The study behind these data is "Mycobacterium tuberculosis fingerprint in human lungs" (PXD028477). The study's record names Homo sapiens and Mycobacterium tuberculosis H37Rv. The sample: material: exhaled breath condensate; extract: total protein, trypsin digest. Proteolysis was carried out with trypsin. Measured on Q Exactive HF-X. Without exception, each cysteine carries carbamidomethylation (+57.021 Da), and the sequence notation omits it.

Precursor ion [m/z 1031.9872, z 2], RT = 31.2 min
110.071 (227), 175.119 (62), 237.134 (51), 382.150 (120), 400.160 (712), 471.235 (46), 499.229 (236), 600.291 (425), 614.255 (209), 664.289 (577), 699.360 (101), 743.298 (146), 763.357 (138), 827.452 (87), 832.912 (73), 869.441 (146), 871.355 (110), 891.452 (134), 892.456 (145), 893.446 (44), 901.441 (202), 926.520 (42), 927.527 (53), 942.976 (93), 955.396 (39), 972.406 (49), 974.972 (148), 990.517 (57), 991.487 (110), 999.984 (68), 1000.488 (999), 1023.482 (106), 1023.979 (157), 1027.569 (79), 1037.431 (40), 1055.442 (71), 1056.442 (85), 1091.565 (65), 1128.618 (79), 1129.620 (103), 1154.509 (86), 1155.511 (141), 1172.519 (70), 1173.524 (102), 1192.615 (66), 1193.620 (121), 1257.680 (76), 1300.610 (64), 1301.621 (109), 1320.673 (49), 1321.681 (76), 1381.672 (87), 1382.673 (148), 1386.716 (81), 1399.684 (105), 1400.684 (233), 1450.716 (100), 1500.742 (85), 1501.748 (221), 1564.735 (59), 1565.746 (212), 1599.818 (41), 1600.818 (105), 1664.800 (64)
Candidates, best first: {"DFHVDEQTTVKVPMM(ox)NR": "low", "DFHVDEQTTVKVPM(ox)MNR": "low"}
Protein's organism: Bos taurus | Observed mass: 2061.960 Da
Identified fragments for the first candidate:
ion	m/z
imm(H)	110.071
y1	175.119
int. HV	237.134
b3-H2O	382.150
b3	400.160
a4	471.235
b4	499.229
y5-CH4SO	600.291
b5	614.255
y5	664.289
y6-CH4SO	699.360
b6	743.298
y6	763.357
y7-CH4SO	827.452
b7	871.355
y7	891.452
y7 M+1	892.456
y8-CH4SO	926.520
b8	972.406
y8	990.517
precursor-CH4SO 2+	999.984
y9-CH4SO	1027.569
b9-H2O	1055.442
b9-H2O M+1	1056.442
y9	1091.565
y10-CH4SO	1128.618
y10-CH4SO M+1	1129.620
b10-H2O	1154.509
b10	1172.519
y10	1192.615
b11	1300.610
y11	1320.673
y11 M+1	1321.681
b12-H2O	1381.672
b12	1399.684
y13-CH4SO	1500.742
y13	1564.735
y14-CH4SO	1599.818